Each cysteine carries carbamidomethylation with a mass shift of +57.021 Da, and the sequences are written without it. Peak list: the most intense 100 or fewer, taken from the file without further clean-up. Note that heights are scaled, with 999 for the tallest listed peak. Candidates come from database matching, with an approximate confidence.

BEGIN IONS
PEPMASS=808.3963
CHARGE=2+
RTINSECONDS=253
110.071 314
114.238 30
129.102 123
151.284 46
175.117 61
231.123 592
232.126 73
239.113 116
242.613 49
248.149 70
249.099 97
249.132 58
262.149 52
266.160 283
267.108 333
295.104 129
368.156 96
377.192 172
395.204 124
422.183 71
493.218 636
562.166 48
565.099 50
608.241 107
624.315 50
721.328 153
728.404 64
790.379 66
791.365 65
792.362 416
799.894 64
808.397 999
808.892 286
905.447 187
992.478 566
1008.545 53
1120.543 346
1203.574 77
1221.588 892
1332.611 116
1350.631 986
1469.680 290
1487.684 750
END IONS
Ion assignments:
175.117	y1
262.149	y2
422.183	y3
493.218	y4
608.241	y5
721.328	y6
792.362	y7
905.447	y8
992.478	y9
1120.543	y10
1221.588	y11
1350.631	y12
1487.684	y13
266.160	b2
395.204	b3
624.315	b5
1008.545	b9
1203.574	y11-H2O
1332.611	y12-H2O
1469.680	y13-H2O
248.149	b2-H2O
249.132	b2-NH3
377.192	b3-H2O
799.894	precursor-NH3^2
808.397	precursor^2
239.113	internal HE-CO
249.099	internal HE-H2O
267.108	internal HE
368.156	internal HET
110.071	imm H
808.892	precursor^2 iso1
Call: KHETQSLALDACSR (almost certain)
PTMs: only the fixed ones | Monoisotopic mass: 1614.7784 Da | Error: -0.2 ppm | Explained intensity: 87% | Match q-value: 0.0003 | Measured neutral mass: 1614.778 Da

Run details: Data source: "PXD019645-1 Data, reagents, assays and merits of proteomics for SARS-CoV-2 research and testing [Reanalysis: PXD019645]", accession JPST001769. Peptides were generated by digestion with trypsin. The measurements were made on Orbitrap Fusion Lumos.